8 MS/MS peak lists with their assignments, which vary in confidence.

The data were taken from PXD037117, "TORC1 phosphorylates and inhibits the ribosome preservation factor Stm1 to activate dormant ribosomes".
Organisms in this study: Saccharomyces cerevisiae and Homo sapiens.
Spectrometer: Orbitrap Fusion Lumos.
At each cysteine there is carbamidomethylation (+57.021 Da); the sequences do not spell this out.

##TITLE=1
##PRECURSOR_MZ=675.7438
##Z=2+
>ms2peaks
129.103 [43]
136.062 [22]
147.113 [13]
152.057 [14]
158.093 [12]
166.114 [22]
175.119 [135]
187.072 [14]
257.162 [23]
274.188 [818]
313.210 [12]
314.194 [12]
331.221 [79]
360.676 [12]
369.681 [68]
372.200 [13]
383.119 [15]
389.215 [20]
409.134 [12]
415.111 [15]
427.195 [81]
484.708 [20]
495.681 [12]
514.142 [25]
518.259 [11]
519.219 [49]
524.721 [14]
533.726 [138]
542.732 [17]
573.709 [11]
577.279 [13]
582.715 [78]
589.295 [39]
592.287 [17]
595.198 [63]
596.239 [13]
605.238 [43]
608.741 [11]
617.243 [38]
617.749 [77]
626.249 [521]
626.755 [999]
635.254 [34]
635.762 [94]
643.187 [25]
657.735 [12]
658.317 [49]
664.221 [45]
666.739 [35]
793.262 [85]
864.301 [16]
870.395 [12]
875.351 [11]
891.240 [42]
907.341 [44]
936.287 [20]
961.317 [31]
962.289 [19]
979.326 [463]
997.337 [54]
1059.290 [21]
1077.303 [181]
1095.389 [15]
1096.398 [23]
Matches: not identified

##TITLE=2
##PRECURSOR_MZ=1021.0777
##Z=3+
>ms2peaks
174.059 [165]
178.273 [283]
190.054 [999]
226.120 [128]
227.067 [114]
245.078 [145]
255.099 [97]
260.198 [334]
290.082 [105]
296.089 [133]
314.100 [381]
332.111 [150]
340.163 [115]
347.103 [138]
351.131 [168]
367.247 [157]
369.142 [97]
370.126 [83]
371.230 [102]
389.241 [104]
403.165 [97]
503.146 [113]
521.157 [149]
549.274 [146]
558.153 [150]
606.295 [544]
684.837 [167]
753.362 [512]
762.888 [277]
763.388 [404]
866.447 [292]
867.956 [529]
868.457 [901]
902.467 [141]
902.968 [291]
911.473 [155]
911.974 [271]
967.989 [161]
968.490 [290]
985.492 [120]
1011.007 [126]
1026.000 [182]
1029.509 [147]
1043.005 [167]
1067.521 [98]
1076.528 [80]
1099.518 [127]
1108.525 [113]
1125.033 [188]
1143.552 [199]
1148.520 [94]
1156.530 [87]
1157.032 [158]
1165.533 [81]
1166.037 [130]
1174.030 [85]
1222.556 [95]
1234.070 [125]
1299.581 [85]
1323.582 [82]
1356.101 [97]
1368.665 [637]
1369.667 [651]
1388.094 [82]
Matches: {"[+42.0106]-M[+15.9949]EDSMDM[+15.9949]DMS[+79.9663]PLRPQNYLFGCELK": "more likely than not", "[+42.0106]-M[+15.9949]EDSM[+15.9949]DMDMS[+79.9663]PLRPQNYLFGCELK": "less likely", "[+42.0106]-M[+15.9949]EDSMDMDM[+15.9949]S[+79.9663]PLRPQNYLFGCELK": "less likely"}
Peak annotations for the first candidate: 190.05 -> b1 | 226.12 -> int PQ | 227.07 -> int ED-H2O | 245.08 -> int ED | 255.10 -> b2-CH4SO | 260.20 -> y2 | 290.08 -> int CE | 314.10 -> int EDS-H2O | 332.11 -> int EDS | 340.16 -> int PQN | 347.10 -> int GCE | 367.25 -> int PLR | 370.13 -> b3-CH4SO | 371.23 -> y3-H2O | 389.24 -> y3 | 403.17 -> int CEL | 503.15 -> b4-H2O | 521.16 -> b4 | 549.27 -> y4 | 606.30 -> y5 | 684.84 -> y11²⁺ | 753.36 -> y6 | 762.89 -> y12²⁺ | 763.39 -> int PQNYLF | 866.45 -> y7 | 867.96 -> y14²⁺ | 868.46 -> y14²⁺ M+1 | 902.47 -> y15-H3PO4²⁺ | 902.97 -> y15-H3PO4²⁺ M+1 | 967.99 -> y16-H3PO4²⁺ | 968.49 -> y16-H3PO4²⁺ M+1 | 1029.51 -> y8 | 1143.55 -> y9 | 1156.53 -> y19-H3PO4²⁺ | 1157.03 -> y19-H3PO4²⁺ M+1 | 1368.67 -> y11 | 1369.67 -> y11 M+1

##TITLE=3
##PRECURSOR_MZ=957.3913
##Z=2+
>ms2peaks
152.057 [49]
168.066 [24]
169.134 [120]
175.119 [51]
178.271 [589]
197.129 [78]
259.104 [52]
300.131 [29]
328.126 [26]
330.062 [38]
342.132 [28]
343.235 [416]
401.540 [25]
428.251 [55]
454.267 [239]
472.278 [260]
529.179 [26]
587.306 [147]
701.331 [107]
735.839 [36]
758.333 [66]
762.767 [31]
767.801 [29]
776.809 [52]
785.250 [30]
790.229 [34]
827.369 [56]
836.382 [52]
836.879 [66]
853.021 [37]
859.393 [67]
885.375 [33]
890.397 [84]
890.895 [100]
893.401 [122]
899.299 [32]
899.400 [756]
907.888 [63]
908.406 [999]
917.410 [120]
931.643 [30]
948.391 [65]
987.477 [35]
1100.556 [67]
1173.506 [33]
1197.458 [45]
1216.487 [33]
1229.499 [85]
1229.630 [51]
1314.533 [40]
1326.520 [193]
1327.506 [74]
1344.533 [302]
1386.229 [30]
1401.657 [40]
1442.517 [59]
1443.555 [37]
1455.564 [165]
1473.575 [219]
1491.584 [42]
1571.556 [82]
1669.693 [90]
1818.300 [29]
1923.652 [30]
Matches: {"GSGGSS[+79.9663]GDELREDDEPVK": "highly likely", "GSGGS[+79.9663]SGDELREDDEPVK": "less likely"}
Monoisotopic mass: 1912.7688 Da | Explained intensity: 52% | Residues the ladder does not order: G1-S2, S5-S6, G7-E9, R11-D13, P16-K18
Peak annotations for the first candidate: 169.13 -> int PV-CO | 197.13 -> int PV | 259.10 -> b4 | 328.13 -> b5-H2O | 342.13 -> int DEP | 343.24 -> y3 | 454.27 -> y4-H2O | 472.28 -> y4 | 587.31 -> y5 | 701.33 -> y12²⁺ | 735.84 -> y13-H3PO4²⁺ | 836.38 -> y16-H3PO4²⁺ | 836.88 -> y16-H3PO4²⁺ M+1 | 885.38 -> y16²⁺ | 908.41 -> prec-H3PO4²⁺ | 948.39 -> prec-H2O²⁺ | 987.48 -> y8 | 1100.56 -> y9 | 1229.50 -> b13-H3PO4 | 1344.53 -> b14-H3PO4 | 1401.66 -> y12 | 1442.52 -> b14 | 1473.58 -> b15-H3PO4 | 1571.56 -> b15 | 1669.69 -> b17-H3PO4

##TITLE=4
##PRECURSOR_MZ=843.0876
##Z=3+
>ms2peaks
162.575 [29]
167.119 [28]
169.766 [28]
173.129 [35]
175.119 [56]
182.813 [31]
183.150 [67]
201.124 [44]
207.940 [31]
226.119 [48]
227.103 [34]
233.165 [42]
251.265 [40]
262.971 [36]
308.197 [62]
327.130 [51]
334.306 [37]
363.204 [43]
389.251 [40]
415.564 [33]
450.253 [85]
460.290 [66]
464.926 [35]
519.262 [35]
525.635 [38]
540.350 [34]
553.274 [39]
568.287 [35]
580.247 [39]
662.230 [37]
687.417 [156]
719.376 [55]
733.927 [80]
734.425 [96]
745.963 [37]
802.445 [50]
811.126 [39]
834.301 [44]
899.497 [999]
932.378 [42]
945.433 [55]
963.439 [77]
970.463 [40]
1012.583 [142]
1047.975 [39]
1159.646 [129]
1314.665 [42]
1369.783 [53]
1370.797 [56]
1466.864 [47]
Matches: {"SSKS[+79.9663]FSLDEPPLFIPDNIATIR": "less likely", "S[+79.9663]SKSFSLDEPPLFIPDNIATIR": "less likely", "SS[+79.9663]KSFSLDEPPLFIPDNIATIR": "less likely", "SSKSFS[+79.9663]LDEPPLFIPDNIATIR": "less likely"}
Peak annotations for the first candidate: 173.13 -> int SL-CO | 175.12 -> y1 | 201.12 -> int SL | 227.10 -> int EP | 308.20 -> int PPL | 327.13 -> int PDN | 389.25 -> y3 | 450.25 -> y8²⁺ | 460.29 -> y4 | 519.26 -> b5-H3PO4 | 687.42 -> y6 | 719.38 -> b7-H3PO4 | 733.93 -> y13²⁺ | 734.43 -> y13²⁺ M+1 | 802.45 -> y7 | 899.50 -> y8 | 932.38 -> b8 | 963.44 -> b9-H3PO4 | 1012.58 -> y9 | 1159.65 -> y10 | 1369.78 -> y12 | 1370.80 -> y12 M+1

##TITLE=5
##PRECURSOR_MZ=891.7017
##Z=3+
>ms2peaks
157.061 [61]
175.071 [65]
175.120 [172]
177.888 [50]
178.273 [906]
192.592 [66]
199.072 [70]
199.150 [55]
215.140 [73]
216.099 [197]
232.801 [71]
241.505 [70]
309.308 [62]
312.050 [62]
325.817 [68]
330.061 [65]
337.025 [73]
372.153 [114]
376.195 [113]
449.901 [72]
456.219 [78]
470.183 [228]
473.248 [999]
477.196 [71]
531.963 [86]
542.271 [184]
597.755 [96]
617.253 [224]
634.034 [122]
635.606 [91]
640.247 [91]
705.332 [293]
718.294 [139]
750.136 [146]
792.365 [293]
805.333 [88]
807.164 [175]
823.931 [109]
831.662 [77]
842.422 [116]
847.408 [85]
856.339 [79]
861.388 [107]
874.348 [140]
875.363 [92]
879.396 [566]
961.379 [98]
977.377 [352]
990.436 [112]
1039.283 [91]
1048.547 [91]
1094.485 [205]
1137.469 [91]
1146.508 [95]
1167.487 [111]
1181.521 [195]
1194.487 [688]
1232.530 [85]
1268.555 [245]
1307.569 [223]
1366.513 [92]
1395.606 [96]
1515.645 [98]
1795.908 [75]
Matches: {"SNMHFTSSSTGGLSSSQSSYS[+79.9663]PSNR": "almost certain"}
Monoisotopic mass: 2672.0810 Da | Explained intensity: 59% | Residues the ladder does not order: S1-H4, S8-G11, S14-Q17, S18-Y20, S23-N24
Peak annotations: 157.06 -> int SS-H2O | 175.07 -> int SS | 175.12 -> y1 | 216.10 -> int SQ | 376.20 -> y3 | 456.22 -> y4-NH3 | 470.18 -> b4 | 473.25 -> y4 | 542.27 -> y5-H3PO4 | 617.25 -> b5 | 640.25 -> y5 | 705.33 -> y6-H3PO4 | 718.29 -> b6 | 792.37 -> y7-H3PO4 | 805.33 -> b7 | 874.35 -> b8-H2O | 875.36 -> b8-H2O M+1 | 879.40 -> y8-H3PO4 | 961.38 -> b9-H2O | 977.38 -> y8 | 1094.49 -> y10-H3PO4 | 1137.47 -> b11 | 1181.52 -> y11-H3PO4 | 1194.49 -> b12 | 1268.56 -> y12-H3PO4 | 1307.57 -> b13

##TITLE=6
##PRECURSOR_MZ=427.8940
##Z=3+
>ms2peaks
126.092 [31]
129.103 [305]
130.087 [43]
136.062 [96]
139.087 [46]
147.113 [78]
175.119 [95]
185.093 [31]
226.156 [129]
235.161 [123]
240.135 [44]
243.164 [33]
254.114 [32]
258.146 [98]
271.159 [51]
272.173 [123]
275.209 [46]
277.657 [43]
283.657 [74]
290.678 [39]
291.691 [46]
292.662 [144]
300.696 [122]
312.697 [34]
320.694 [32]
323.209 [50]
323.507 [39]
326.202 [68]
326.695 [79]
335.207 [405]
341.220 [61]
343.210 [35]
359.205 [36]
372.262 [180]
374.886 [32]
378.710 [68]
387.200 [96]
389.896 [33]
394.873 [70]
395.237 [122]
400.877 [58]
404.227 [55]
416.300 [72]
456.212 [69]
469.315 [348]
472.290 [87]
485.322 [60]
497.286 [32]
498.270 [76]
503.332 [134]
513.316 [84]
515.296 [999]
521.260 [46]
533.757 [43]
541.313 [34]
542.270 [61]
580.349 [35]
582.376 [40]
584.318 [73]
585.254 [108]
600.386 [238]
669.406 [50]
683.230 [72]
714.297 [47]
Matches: {"RTEKS[+79.9663]PSLRK": "almost certain"}
Monoisotopic mass: 1280.6602 Da | Explained intensity: 54% | Residues the ladder does not order: R1-E3, L8-R9
Peak annotations: 129.10 -> y1-H2O | 130.09 -> y1-NH3 | 147.11 -> y1 | 185.09 -> int PS | 240.14 -> int EK-H2O | 243.16 -> y4-H2O²⁺ | 258.15 -> int EK | 291.69 -> y5-H2O²⁺ | 292.66 -> b5-H3PO4²⁺ | 300.70 -> y5²⁺ | 335.21 -> y6-H3PO4²⁺ | 359.21 -> a3 | 387.20 -> b3 | 395.24 -> prec-H3PO4³⁺ | 416.30 -> y3 | 485.32 -> y4-H2O | 497.29 -> b4-H2O | 498.27 -> b4-NH3 | 503.33 -> y4 | 515.30 -> b4 | 582.38 -> y5-H2O | 584.32 -> b5-H3PO4 | 600.39 -> y5 | 669.41 -> y6-H3PO4

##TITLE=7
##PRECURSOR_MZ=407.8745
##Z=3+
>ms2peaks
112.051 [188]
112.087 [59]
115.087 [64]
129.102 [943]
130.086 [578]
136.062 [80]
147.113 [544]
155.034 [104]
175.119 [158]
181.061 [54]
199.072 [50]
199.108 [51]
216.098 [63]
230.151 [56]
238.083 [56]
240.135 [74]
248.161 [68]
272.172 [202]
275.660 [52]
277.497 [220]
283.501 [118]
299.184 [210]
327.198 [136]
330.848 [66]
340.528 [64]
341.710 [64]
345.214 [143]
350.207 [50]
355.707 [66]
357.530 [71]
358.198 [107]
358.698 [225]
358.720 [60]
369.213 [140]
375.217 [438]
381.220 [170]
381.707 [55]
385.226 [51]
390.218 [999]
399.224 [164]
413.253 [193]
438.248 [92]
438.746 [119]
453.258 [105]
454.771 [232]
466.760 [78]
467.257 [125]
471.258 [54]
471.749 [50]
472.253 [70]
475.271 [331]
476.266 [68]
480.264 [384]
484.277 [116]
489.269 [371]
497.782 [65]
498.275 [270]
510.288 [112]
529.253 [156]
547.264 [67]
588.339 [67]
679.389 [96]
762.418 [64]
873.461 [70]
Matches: {"QST[+79.9663]KRHEKK": "almost certain"}
Monoisotopic mass: 1220.6027 Da | Explained intensity: 39% | Residues the ladder does not order: K4-K8
Peak annotations: 112.09 -> imm R-NH3 | 129.10 -> y1-H2O | 130.09 -> y1-NH3 | 147.11 -> y1 | 199.07 -> b2-NH3 | 216.10 -> b2 | 375.22 -> prec-H3PO4³⁺ | 413.25 -> y6²⁺ | 454.77 -> y7-H3PO4²⁺ | 489.27 -> b8-H3PO4²⁺ | 498.28 -> y8-H3PO4²⁺ | 529.25 -> b8-H2O²⁺ | 547.26 -> y8²⁺ | 679.39 -> y5-H2O

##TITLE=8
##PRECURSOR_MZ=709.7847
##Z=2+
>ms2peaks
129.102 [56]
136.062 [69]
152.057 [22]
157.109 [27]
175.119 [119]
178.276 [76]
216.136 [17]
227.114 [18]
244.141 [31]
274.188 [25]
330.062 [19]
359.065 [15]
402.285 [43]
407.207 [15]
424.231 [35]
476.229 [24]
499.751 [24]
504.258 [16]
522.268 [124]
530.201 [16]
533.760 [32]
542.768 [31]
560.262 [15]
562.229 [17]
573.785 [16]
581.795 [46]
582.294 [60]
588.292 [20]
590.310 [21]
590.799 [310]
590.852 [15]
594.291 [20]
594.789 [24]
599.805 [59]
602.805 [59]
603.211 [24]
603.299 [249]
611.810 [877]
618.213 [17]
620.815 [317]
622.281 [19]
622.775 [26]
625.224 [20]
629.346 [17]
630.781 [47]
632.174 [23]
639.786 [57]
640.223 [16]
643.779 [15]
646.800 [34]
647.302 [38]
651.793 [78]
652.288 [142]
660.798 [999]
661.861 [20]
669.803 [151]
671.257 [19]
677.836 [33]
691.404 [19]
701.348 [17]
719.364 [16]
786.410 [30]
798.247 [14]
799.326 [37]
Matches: {"SRYS[+79.9663]RS[+79.9663]PYSR": "more likely than not", "SRYSRS[+79.9663]PYS[+79.9663]R": "less likely"}
Peak annotations for the first candidate: 157.11 -> y1-H2O | 175.12 -> y1 | 227.11 -> b2-NH3 | 244.14 -> b2 | 407.21 -> b3 | 476.23 -> b4-H3PO4 | 504.26 -> y4-H2O | 522.27 -> y4 | 660.80 -> prec-H3PO4²⁺ | 671.26 -> y5-H2O | 799.33 -> b6-H3PO4